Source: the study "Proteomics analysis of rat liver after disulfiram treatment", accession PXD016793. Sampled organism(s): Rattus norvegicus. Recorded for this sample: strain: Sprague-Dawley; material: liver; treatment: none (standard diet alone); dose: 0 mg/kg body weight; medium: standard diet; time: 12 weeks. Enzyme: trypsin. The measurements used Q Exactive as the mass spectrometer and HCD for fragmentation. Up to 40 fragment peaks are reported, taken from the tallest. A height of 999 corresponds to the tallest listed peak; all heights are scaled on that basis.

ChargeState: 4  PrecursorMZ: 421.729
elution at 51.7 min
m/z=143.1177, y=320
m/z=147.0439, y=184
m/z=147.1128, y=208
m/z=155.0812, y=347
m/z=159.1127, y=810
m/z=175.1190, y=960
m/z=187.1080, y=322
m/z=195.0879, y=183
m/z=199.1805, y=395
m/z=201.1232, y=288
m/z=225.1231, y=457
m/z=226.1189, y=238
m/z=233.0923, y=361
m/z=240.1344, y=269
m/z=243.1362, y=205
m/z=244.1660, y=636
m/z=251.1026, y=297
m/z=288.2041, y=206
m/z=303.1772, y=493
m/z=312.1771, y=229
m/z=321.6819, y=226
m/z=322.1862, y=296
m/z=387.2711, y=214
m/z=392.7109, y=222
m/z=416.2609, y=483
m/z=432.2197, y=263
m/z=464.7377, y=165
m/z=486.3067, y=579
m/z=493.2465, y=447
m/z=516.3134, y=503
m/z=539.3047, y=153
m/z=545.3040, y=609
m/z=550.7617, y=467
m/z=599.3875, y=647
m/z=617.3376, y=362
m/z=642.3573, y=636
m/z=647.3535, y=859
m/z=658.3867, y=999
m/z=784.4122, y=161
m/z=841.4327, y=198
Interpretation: EAVEKLDKEPEIQR [90%]
Mods: none
Calculated monoisotopic mass: 1682.8839 Da
Bond coverage: 5 of 13
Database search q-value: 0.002
From protein: Peroxisomal acyl-coenzyme A oxidase 2 (Acox2, P97562)
Position in protein: 557-570
Species: Rattus norvegicus
Order not shown by the fragments: E1-E9
Peak identities: 175.1190 = y1+ | 642.3573 = y5+ | 545.3040 = y4+ | 303.1772 = y2+ | 416.2609 = y3+ | 321.6819 = y5++
Looks chimeric with: YDGSGHMEVLR, 3+, precursor 421.86. Ions: 288.2041 = y2+ | 387.2711 = y3+ | 516.3134 = y4+ | 647.3535 = y5+ | 784.4122 = y6+ | 841.4327 = y7+